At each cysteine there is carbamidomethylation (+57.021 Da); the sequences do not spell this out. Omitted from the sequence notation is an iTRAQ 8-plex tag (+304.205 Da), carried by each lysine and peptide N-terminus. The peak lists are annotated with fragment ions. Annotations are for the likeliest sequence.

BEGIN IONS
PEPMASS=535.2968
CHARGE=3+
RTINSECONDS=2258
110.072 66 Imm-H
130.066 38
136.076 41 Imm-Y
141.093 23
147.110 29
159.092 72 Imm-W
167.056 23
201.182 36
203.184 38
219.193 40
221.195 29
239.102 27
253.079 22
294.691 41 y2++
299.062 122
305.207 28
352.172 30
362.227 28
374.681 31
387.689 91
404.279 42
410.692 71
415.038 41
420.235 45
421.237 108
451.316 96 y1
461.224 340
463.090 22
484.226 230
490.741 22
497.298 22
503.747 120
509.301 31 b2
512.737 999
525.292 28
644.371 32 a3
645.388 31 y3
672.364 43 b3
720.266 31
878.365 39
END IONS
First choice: FGYWTGHK, medium
Neutral mass: 1602.869 Da

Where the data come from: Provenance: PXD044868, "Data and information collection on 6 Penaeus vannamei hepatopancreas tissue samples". Biological source: Penaeus vannamei. Experimental condition: material: hepatopancreas; treatment: white spot syndrome virus infection; time: 12 h post infection. Cleaved with trypsin. Source instrument: Q Exactive HF.